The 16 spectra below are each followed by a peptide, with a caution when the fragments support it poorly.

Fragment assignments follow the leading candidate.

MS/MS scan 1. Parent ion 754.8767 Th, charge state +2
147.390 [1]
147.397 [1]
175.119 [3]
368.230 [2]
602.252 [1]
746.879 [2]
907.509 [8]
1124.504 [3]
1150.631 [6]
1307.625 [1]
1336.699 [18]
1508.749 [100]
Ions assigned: 175.119 = y1 +R, 907.509 = y8, 1150.631 = y10 +SR, 1336.699 = y12 +GE, 602.252 = b6, 1124.504 = b11, 368.230 = y3-NH3, 1508.749 = precursor
First choice: GDGESRPEQPAPLR
Chance of being right: 90%
Chemical formula: C62H101N21O23
Bonds covered: 5 of 13
Protein match: Uncharacterized protein LOC113509034 isoform X3 (LOC113509034, A0A7E5X655)
Position in protein: 358-371
Taxon: Trichoplusia ni
Order not shown by the fragments: G1-D2, G3-E4, S5-R6, P7-A11, P12-L13

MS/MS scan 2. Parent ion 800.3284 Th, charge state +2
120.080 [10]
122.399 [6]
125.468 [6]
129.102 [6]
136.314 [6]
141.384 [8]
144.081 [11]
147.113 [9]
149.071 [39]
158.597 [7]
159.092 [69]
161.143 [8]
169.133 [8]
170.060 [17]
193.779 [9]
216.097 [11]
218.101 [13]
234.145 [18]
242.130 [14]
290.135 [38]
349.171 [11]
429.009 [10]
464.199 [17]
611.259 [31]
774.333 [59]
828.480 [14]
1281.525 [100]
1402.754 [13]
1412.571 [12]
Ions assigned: 147.113 = y1 +K, 234.145 = y2 +S, 349.171 = y3 +D, 464.199 = y4 +D, 774.333 = y6 +YF, 1281.525 = y10, 1412.571 = y11 +M, 129.102 = y1-H2O, 290.135 = a2, 216.097 = int TN, 120.080 = immonium F, 159.092 = immonium W
First choice: WMTNYEYFDDSK via the M+1 peak
Chance of being right: 99%
Chemical formula: C73H95N15O24S
Bonds covered: 7 of 11
Protein match: Nitric oxide-associated protein 1 (LOC113493695, A0A7E5VGW6)
Position in protein: 169-180
Taxon: Trichoplusia ni
Order not shown by the fragments: T3-E6, Y7-F8

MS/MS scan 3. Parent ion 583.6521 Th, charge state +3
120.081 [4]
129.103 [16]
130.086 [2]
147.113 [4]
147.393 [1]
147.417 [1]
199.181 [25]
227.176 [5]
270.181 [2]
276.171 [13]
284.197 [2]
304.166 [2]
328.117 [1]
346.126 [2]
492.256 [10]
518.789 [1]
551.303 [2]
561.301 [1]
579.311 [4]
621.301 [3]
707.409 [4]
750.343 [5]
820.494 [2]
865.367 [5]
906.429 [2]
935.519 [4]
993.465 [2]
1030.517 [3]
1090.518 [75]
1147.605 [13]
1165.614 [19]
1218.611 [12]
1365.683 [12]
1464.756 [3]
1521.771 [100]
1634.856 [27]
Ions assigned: 492.256 = y4, 621.301 = y5 +E, 750.343 = y6 +E, 865.367 = y7 +D, 993.465 = y8 +K, 1090.518 = y9 +P, 1218.611 = y10 +K, 1365.683 = y11 +F, 1464.756 = y12 +V, 1521.771 = y13 +G, 1634.856 = y14 +I, 227.176 = b2 +II, 284.197 = b3 +G, 199.181 = a2, 270.181 = int IGV, 276.171 = int FK, 304.166 = int GVF, 120.081 = immonium F
First choice: IIGVFKPKDEEPYGR via the M+1 peak
Chance of being right: 99%
Chemical formula: C81H126N20O23
Bonds covered: 11 of 14
Protein match: Phosphatidylinositol 4-kinase type 2 (LOC113499295, A0A7E5W4U0)
Position in protein: 117-131
Taxon: Trichoplusia ni
Order not shown by the fragments: P12-R15

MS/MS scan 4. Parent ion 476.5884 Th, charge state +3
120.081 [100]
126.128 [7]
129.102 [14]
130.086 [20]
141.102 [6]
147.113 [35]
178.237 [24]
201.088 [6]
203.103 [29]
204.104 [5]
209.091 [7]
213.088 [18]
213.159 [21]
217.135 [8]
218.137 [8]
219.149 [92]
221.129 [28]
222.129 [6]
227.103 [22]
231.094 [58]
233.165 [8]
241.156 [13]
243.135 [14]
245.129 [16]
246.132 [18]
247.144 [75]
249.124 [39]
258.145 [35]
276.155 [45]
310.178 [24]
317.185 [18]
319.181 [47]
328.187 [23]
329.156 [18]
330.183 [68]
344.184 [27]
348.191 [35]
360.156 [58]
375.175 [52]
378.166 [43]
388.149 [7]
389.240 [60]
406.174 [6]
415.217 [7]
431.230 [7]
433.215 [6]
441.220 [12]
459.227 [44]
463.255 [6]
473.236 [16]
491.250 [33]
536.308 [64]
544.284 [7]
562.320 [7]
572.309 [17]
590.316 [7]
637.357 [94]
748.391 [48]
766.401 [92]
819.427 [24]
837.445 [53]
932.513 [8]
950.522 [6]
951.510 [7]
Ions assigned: 147.113 = y1 +K, 276.155 = y2 +E, 389.240 = y3 +L, 536.308 = y4 +F, 637.357 = y5 +T, 319.181 = y5(2+), 766.401 = y6 +E, 837.445 = y7 +A, 950.522 = y8 +L, 247.144 = b2 +VF, 348.191 = b3 +T, 590.316 = b5 +EL, 129.102 = y1-H2O, 130.086 = y1-NH3, 258.145 = y2-H2O, 310.178 = y5-H2O(2+), 748.391 = y6-H2O, 819.427 = y7-H2O, 932.513 = y8-H2O, 330.183 = b3-H2O, 459.227 = b4-H2O, 572.309 = b5-H2O, 219.149 = a2, 201.088 = int AE, 221.129 = int FT-CO, 243.135 = int EL, 249.124 = int FT, 344.184 = int TEL, 360.156 = int FTE-H2O, 378.166 = int FTE, 415.217 = int TELA, 491.250 = int FTEL, 120.081 = immonium F
First choice: VFTELAETFLEK via the M+1 peak
Chance of being right: 99%
Chemical formula: C67H103N13O21
Bonds covered: 10 of 11
Protein match: Transportin-3 (LOC113497709, A0A7E5VXY6)
Position in protein: 294-305
Taxon: Trichoplusia ni
Order not shown by the fragments: V1-F2

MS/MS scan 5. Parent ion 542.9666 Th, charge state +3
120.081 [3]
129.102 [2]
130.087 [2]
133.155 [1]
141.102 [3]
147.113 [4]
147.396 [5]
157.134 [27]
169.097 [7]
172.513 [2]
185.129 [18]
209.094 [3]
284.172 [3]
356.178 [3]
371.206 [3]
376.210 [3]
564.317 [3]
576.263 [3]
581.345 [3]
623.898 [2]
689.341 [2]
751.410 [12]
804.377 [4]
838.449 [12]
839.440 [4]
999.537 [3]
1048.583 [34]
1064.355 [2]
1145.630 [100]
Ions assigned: 147.113 = y1 +K, 284.172 = y2 +H, 751.410 = y6, 376.210 = y6(2+), 838.449 = y7 +S, 1048.583 = y9 +PI, 1145.630 = y10 +P, 185.129 = b2 +AL, 129.102 = y1-H2O, 130.087 = y1-NH3, 564.317 = y10-H2O(2+), 157.134 = a2, 141.102 = int PA-CO, 169.097 = int PA
First choice: ALEPAPPISPELQHK
Chance of being right: 99%
Chemical formula: C74H119N19O22
Bonds covered: 7 of 14
Order not shown by the fragments: A1-L2, E3-A5, P7-I8, P10-Q13

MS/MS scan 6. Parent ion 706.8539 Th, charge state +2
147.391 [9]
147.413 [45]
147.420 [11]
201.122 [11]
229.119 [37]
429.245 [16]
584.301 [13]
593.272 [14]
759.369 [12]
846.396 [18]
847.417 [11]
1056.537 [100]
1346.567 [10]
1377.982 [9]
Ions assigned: 429.245 = y4, 759.369 = y7 +N[+0.9840]QS, 846.396 = y8 +S, 1056.537 = y10 +PL, 229.119 = b2 +VE, 201.122 = a2
First choice: VEQPLSN[+0.9840]QSPANK
Chance of being right: 75%
Not ruled out: VEQPLSNQ[+0.9840]SPANK, probability 10%; something unlisted, probability 15%
The site of the modification is ambiguous.
Protein match: ubiquitinyl hydrolase 1 (LOC113501340, A0A7E5WC24)
Position in protein: 399-411
Taxon: Trichoplusia ni

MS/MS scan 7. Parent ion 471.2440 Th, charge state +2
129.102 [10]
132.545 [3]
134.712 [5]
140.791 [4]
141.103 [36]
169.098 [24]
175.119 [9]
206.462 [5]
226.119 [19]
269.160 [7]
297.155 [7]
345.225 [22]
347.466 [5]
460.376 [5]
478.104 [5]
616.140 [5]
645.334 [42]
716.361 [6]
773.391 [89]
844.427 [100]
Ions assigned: 175.119 = y1 +R, 345.225 = y3 +VA, 645.334 = y7, 773.391 = y9 +GA, 844.427 = y10 +A, 169.098 = b2 +PA, 226.119 = b3 +G, 297.155 = b4 +A, 141.103 = a2, 269.160 = a4
First choice: PAGAGAGDVAR
Chance of being right: 99%
Chemical formula: C38H64N14O14
Bonds covered: 6 of 10
Protein match: FAS-associated factor 1 isoform X1 (LOC113502954, A0A7E5WIJ1)
Position in protein: 560-570
Taxon: Trichoplusia ni
Order not shown by the fragments: G5-D8, V9-A10

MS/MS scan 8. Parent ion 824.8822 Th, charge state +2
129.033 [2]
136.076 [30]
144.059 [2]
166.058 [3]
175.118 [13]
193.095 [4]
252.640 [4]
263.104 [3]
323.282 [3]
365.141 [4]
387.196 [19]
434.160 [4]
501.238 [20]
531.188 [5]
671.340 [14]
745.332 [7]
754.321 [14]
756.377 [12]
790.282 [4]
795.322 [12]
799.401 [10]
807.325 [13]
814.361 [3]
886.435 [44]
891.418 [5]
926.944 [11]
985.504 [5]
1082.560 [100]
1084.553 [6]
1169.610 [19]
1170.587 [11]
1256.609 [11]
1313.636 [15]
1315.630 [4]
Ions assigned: 175.118 = y1 +R, 387.196 = y3 +PD, 501.238 = y4 +N, 671.340 = y6 +AV, 799.401 = y7 +Q, 886.435 = y8 +S, 985.504 = y9 +V, 1082.560 = y10 +P, 1256.609 = y12 +SS, 1313.636 = y13 +G, 365.141 = int GYGS, 136.076 = immonium Y
First choice: N[+0.9840]GYGSSPVSQAVNPDR
Chance of being right: 90%
Chemical formula: C68H105N21O27
Bonds covered: 10 of 15
Protein match: Probable Ras GTPase-activating protein isoform X1 (LOC113494474, A0A7E5VK27)
Position in protein: 1071-1086
Taxon: Trichoplusia ni
Order not shown by the fragments: N1-Y3, A11-V12, P14-D15

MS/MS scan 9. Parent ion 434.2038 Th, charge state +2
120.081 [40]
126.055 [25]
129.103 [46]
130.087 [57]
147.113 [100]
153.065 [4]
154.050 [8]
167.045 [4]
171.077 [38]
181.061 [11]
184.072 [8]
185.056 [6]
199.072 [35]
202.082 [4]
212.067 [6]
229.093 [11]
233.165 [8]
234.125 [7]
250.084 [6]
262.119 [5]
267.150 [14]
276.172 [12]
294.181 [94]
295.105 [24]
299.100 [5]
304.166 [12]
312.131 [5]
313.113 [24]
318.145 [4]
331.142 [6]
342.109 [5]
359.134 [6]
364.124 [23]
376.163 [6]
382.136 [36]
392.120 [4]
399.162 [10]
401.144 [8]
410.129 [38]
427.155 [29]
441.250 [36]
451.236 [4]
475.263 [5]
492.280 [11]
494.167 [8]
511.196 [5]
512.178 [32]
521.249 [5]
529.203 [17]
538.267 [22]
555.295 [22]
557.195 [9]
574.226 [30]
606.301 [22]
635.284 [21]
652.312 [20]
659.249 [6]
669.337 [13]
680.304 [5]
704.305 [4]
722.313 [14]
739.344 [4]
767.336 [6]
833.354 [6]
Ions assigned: 147.113 = y1 +K, 294.181 = y2 +F, 441.250 = y3 +F, 555.295 = y4 +N, 669.337 = y5 +N, 199.072 = b2 +[-18.0106]-ES, 313.113 = b3 +N, 427.155 = b4 +N, 574.226 = b5 +F, 129.103 = y1-H2O, 130.087 = y1-NH3, 276.172 = y2-H2O, 538.267 = y4-NH3, 652.312 = y5-NH3, 739.344 = y6-NH3, 181.061 = b2-H2O, 295.105 = b3-H2O, 410.129 = b4-NH3, 557.195 = b5-NH3, 171.077 = a2, 399.162 = a4, 184.072 = int SN-H2O, 202.082 = int SN, 229.093 = int NN, 234.125 = int NF-CO, 262.119 = int NF, 376.163 = int NNF, 120.081 = immonium F
First choice: [-18.0106]-ESNNFFK
Chance of being right: 75%
Not ruled out: something unlisted, probability 25%

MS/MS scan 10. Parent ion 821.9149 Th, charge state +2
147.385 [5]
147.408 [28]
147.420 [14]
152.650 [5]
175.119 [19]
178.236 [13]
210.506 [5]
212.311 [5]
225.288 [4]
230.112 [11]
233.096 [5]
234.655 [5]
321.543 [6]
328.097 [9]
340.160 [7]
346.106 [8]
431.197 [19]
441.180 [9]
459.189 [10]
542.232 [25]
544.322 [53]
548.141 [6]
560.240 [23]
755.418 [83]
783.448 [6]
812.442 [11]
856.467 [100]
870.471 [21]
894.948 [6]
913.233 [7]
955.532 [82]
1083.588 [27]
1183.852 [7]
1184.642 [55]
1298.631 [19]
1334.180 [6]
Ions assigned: 175.119 = y1 +R, 544.322 = y4 +QLQ, 755.418 = y6 +PN, 856.467 = y7 +T, 955.532 = y8 +V, 1083.588 = y9 +Q, 1184.642 = y10 +T, 346.106 = b3 +C[+39.9949]TT, 459.189 = b4 +I, 560.240 = b5 +T, 328.097 = b3-H2O, 441.180 = b4-H2O, 542.232 = b5-H2O, 431.197 = a4, 230.112 = int TQ, 340.160 = int PNQ
First choice: C[+39.9949]TTITQVTPNQLQR
Chance of being right: 70%
Not ruled out: something unlisted, probability 30%

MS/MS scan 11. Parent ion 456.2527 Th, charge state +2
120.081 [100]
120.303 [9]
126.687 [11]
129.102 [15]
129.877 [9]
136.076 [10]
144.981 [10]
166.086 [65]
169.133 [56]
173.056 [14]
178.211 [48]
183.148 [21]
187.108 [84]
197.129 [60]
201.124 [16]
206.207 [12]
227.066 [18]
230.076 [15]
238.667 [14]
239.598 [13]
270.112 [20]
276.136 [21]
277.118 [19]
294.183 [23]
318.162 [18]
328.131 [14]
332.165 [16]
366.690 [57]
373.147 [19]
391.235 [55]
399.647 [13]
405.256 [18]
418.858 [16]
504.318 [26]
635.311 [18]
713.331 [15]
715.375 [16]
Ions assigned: 166.086 = y1 +F, 715.375 = y6, 197.129 = b2 +VP, 294.183 = b3 +P, 391.235 = b4 +P, 504.318 = b5 +I, 276.136 = y2-H2O, 277.118 = y2-NH3, 169.133 = a2, 120.081 = immonium F
First choice: VPPPINQF
Chance of being right: 95%
Chemical formula: C44H66N10O11
Bonds covered: 5 of 7
Order not shown by the fragments: V1-P2, N6-Q7

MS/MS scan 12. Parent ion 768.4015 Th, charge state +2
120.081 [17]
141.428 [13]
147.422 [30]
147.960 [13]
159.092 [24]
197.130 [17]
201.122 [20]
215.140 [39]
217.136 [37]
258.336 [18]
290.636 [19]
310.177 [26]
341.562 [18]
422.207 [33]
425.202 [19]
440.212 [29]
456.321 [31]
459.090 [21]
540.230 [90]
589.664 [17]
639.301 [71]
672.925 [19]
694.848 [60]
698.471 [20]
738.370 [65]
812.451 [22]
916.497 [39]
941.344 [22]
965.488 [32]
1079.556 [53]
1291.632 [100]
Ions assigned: 310.177 = y2 +YK, 425.202 = y3 +D, 540.230 = y4 +N[+0.9840], 639.301 = y5 +V, 738.370 = y6 +V, 965.488 = y8 +NI, 440.212 = b4-H2O, 215.140 = a2
First choice: EIQSLNIVVN[+0.9840]DYK
Chance of being right: 99%
Chemical formula: C68H110N16O24
Bonds covered: 6 of 12
Order not shown by the fragments: E1-L5, N6-I7, Y12-K13

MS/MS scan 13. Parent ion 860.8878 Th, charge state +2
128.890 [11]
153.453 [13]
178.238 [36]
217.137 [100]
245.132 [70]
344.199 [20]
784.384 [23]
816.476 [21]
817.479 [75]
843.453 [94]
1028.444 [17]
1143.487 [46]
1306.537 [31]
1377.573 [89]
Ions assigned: 784.384 = y7, 1028.444 = y9 +DE, 1143.487 = y10 +D, 1306.537 = y11 +Y, 1377.573 = y12 +A, 245.132 = b2 +ML, 344.199 = b3 +V, 217.137 = a2
First choice: MLVAYDDESGPC[+57.0215]VHK
Chance of being right: 90%
Chemical formula: C73H113N19O25S2
Bonds covered: 6 of 14
Protein match: Proteasome subunit alpha type (LOC113498313, A0A7E5W0F4)
Position in protein: 139-153
Taxon: Trichoplusia ni
Order not shown by the fragments: M1-L2, D7-E8, S9-K15

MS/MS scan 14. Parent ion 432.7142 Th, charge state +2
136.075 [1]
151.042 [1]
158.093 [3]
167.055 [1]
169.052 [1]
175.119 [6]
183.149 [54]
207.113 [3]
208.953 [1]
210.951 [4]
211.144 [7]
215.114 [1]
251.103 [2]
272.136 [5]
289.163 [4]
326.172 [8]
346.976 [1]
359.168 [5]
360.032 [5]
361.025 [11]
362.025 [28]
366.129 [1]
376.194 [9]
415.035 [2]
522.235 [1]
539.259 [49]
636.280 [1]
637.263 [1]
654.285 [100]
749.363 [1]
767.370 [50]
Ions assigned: 175.119 = y1 +R, 289.163 = y3 +GG, 376.194 = y4 +S, 539.259 = y5 +Y, 654.285 = y6 +D, 767.370 = y7 +I, 211.144 = b2 +PI, 326.172 = b3 +D, 158.093 = y1-NH3, 215.114 = y2-NH3, 272.136 = y3-NH3, 359.168 = y4-NH3, 522.235 = y5-NH3, 636.280 = y6-H2O, 637.263 = y6-NH3, 749.363 = y7-H2O, 183.149 = a2, 251.103 = int YS, 366.129 = int DYS, 136.075 = immonium Y
First choice: PIDYSGGR
Chance of being right: 99%
Chemical formula: C37H57N11O13
Bonds covered: 6 of 7
Protein match: Protein disulfide-isomerase (LOC113501048, A0A7E5WAY7)
Position in protein: 110-117
Taxon: Trichoplusia ni
Order not shown by the fragments: none

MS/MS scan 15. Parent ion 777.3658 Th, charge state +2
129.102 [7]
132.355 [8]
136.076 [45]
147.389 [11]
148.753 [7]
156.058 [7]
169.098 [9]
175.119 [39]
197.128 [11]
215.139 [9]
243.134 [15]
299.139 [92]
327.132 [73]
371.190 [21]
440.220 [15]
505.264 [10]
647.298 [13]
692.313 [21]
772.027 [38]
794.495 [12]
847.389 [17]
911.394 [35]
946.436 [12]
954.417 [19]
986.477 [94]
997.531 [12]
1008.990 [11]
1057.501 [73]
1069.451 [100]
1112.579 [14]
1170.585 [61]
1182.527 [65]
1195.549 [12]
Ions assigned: 175.119 = y1 +R, 692.313 = y6, 954.417 = y8 +DF, 1069.451 = y9 +D, 1182.527 = y10 +L, 243.134 = b2 +LE, 371.190 = b3 +Q, 215.139 = a2
First choice: LEQLDDFDESSVR via the M+1 peak
Chance of being right: 90%
Chemical formula: C65H101N17O27
Bonds covered: 6 of 12
Protein match: UPF0505 protein C16orf62 isoform X1 (LOC113506992, A0A7E5WZI7)
Position in protein: 142-154
Taxon: Trichoplusia ni
Order not shown by the fragments: L1-E2, D6-F7, D8-V12

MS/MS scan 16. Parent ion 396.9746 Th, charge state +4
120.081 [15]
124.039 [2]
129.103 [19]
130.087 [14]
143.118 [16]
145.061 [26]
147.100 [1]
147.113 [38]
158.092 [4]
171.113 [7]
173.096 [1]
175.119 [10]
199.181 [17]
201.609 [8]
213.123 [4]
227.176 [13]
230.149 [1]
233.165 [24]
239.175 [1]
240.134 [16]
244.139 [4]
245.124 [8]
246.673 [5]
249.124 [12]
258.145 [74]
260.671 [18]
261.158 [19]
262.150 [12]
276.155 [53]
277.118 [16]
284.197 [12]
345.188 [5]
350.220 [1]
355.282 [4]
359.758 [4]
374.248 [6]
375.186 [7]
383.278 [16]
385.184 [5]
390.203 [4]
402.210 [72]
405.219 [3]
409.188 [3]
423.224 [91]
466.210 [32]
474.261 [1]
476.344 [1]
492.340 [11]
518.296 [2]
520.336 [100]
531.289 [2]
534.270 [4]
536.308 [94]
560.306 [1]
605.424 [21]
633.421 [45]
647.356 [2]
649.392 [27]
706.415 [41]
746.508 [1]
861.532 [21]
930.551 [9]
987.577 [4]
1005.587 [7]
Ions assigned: 175.119 = y1 +R, 262.150 = y2 +S, 409.188 = y3 +M[+15.9949], 466.210 = y4 +G, 383.278 = b3 +RLL, 520.336 = b4 +H, 260.671 = b4(2+), 633.421 = b5 +I, 746.508 = b6 +I, 861.532 = b7 +D, 1005.587 = b9 +SG, 158.092 = y1-NH3, 244.139 = y2-H2O, 245.124 = y2-NH3, 345.188 = y3-CH4SO, 402.210 = y4-CH4SO, 930.551 = b8-H2O, 987.577 = b9-H2O, 355.282 = a3, 492.340 = a4, 605.424 = a5, 240.134 = int SGI-H2O, 258.145 = int SGI
First choice: RLLHIIDSGIGM[+15.9949]SR via the M+1 peak
Chance of being right: 99%
Chemical formula: C67H118N22O20S
Bonds covered: 10 of 13
Protein match: Endoplasmin (LOC113506484, A0A7E5WWA9)
Position in protein: 147-160
Taxon: Trichoplusia ni
Order not shown by the fragments: R1-L3, S8-G9

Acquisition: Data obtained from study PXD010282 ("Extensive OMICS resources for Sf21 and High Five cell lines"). Species in the dataset: Spodoptera frugiperda and Trichoplusia ni. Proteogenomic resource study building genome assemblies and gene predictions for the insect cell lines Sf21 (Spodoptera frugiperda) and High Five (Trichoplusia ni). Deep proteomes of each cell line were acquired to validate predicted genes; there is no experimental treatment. Digestion of the proteins employed trypsin. The software merged each recognised isotope cluster into one peak at charge 1.